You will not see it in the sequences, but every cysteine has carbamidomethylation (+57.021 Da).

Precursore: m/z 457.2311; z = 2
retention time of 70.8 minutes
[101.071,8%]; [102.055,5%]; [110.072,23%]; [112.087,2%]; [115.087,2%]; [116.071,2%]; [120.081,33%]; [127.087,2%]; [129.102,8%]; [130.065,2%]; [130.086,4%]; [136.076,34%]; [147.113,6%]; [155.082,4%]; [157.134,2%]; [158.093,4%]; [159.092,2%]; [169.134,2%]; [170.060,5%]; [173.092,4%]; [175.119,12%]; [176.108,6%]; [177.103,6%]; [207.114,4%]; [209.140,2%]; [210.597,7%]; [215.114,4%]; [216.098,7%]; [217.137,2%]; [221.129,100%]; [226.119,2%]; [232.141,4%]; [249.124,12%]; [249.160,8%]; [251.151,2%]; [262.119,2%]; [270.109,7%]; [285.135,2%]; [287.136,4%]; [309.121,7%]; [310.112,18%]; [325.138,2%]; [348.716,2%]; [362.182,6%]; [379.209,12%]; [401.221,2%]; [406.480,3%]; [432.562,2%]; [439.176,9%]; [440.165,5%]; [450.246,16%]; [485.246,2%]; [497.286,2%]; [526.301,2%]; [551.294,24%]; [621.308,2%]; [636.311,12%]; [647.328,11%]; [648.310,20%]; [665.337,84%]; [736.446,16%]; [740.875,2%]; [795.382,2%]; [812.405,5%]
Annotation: 175.119 y1+, 232.141 y2+, 379.209 y3+, 450.246 y4+, 551.294 y5+, 665.337 y6+, 812.405 y7+, 249.124 b2+, 158.093 y1-NH3+, 215.114 y2-NH3+, 362.182 y3-NH3+, 647.328 y6-H2O+, 648.310 y6-NH3+, 795.382 y7-NH3+, 221.129 a2+, 155.082 internal TA-H2O, 173.092 internal TA, 216.098 internal NT, 262.119 internal FN, 287.136 internal NTA, 112.087 immonium R-NH3, 120.081 immonium F
Best hit: TFNTAFGR - 99%
Modified residues: none; Chemical formula: C41H60N12O12; Calculated monoisotopic mass: 912.4454 Da; Error: +2.5 ppm; Backbone bonds with an ion: 7 of 7; Taxon: Homo sapiens; Measured neutral mass: 912.448 Da; Order not fixed by the main ion series: none

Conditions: The sample is from Homo sapiens. Recorded for this sample: material: stimulated saliva; extract: LysC and trypsin digest; method: nano-LC C18 reversed phase, Q Exactive HF, top12 DDA HCD. Fragmentation mode: HCD.